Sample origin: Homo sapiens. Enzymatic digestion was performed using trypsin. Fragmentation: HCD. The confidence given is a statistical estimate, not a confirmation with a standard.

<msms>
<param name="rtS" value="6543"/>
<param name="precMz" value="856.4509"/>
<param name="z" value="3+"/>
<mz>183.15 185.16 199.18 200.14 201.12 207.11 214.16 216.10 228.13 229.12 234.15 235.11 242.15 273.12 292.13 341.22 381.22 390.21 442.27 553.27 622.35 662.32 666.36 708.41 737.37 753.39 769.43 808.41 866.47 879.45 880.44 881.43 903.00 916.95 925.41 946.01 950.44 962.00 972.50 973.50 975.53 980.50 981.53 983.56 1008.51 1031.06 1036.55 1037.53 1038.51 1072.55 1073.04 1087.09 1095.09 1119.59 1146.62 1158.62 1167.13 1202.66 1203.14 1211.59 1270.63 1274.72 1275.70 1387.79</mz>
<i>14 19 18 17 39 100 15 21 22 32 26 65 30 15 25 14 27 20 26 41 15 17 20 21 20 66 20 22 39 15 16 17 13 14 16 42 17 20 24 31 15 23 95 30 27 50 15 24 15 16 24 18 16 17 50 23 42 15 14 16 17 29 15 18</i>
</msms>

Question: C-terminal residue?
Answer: Residue: lysine (K).

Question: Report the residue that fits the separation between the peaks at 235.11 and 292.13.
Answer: That is a gap of 57.02, so it matches glycine (G) (residue mass 57.02).

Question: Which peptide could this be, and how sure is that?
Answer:
1. YAGSQVASTSEVLKYTLFQIFSK, 99%

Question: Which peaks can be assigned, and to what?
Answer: 234.15 is y2, 381.22 is y3, 622.35 is y5, 769.43 is y6, 983.56 is y8, 1146.62 is y9, 1274.72 is y10, 1387.79 is y11, 946.01 is y16++, 981.53 is y17++, 1031.06 is y18++, 1095.09 is y19++, 1167.13 is y21++, 235.11 is b2, 292.13 is b3, 973.50 is b18++, 1037.53 is b19++, 207.11 is a2, 200.14 is int(QV-CO), 201.12 is int(EV-CO), 214.16 is int(QI-CO), 216.10 is int(SQ), 228.13 is int(QV), 229.12 is int(EV), 242.15 is int(QI), 273.12 is int(GSQ)

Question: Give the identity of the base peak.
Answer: At m/z 207.11 the ion is a2, which denotes the first 2 residues (YA), charge 1+, minus CO.